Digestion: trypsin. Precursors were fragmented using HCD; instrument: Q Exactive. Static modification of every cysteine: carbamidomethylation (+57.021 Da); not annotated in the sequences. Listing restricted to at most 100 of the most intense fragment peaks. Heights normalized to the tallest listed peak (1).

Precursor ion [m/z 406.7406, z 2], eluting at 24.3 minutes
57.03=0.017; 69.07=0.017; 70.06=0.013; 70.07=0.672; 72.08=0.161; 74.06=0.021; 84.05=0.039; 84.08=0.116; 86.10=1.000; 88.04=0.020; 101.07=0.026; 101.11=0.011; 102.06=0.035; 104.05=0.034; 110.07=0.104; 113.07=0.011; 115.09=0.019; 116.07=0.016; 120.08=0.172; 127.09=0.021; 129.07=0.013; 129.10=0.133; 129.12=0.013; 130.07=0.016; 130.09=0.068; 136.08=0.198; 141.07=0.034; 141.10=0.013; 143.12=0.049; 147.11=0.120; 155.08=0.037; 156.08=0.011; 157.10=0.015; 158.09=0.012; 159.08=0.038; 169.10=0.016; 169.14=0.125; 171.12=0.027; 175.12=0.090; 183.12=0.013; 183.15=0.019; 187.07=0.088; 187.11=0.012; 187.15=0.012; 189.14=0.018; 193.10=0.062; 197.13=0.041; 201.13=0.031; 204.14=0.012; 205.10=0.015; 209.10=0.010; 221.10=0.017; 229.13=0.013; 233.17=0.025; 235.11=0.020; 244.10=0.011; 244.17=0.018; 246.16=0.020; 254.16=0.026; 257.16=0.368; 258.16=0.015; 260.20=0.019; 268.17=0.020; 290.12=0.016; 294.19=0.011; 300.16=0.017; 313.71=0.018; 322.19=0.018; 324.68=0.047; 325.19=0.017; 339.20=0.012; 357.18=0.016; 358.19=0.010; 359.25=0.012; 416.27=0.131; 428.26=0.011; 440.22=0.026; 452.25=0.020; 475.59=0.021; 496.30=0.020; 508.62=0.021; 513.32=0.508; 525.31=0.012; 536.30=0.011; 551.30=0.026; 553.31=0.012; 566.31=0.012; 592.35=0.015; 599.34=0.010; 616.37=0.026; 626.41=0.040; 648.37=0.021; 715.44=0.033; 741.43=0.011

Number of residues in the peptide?
Residues: 8.

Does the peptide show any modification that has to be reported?
No, none to report.

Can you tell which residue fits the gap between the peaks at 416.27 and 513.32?
The residue matching the gap of 97.05 is proline (P), residue mass 97.05.

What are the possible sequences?
* ADLPGIAR	99%

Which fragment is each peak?
175.12 → y1
246.16 → y2
359.25 → y3
416.27 → y4
513.32 → y5
257.16 → y5++
626.41 → y6
741.43 → y7
187.07 → b2
300.16 → b3
158.09 → y1-NH3
496.30 → y5-NH3
159.08 → a2
127.09 → internal PG-CO
143.12 → internal GI-CO
155.08 → internal PG
171.12 → internal GI
268.17 → internal LPG
70.07 → P immonium
86.10 → L/I immonium
88.04 → D immonium

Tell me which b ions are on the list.
b2 and b3.

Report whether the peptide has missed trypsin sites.
Missed sites: 0.